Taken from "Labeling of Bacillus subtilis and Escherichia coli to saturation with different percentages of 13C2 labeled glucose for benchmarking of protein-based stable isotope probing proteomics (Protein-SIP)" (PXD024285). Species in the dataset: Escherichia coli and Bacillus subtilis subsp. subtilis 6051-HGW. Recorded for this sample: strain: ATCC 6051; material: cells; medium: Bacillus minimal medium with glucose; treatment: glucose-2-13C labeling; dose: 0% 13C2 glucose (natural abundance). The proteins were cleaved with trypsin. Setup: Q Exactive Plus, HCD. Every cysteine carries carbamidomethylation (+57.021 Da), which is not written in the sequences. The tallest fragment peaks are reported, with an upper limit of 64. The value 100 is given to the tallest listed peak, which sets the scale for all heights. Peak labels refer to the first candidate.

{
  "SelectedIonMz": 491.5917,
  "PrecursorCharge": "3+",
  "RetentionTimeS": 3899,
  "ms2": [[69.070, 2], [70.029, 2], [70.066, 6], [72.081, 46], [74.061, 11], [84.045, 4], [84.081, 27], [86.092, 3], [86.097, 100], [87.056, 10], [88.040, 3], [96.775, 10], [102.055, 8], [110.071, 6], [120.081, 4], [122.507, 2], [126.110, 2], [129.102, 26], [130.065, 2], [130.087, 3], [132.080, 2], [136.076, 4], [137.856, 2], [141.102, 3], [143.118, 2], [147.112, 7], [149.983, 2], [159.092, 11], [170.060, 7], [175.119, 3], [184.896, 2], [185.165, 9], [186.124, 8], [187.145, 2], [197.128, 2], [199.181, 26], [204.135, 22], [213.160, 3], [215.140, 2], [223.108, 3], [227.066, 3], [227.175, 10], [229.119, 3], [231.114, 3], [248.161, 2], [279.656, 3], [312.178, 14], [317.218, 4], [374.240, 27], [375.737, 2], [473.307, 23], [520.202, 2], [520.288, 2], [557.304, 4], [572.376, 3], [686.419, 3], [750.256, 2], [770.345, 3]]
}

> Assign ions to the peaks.
imm. V	72.081
y1++	74.061
imm. E-H2O	84.045
imm. K-NH3	84.081
imm. L/I	86.097
imm. N	87.056
imm. D	88.040
imm. E	102.055
y1-H2O	129.102
y1-NH3	130.087
y1	147.112
y2-H2O	186.124
a2	199.181
y2	204.135
b2	227.175
y3	317.218
y4	374.240
y5	473.307
y6	572.376
y7	686.419

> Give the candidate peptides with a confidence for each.
1. IIEDDGGSNVVGLGK | very high, 99%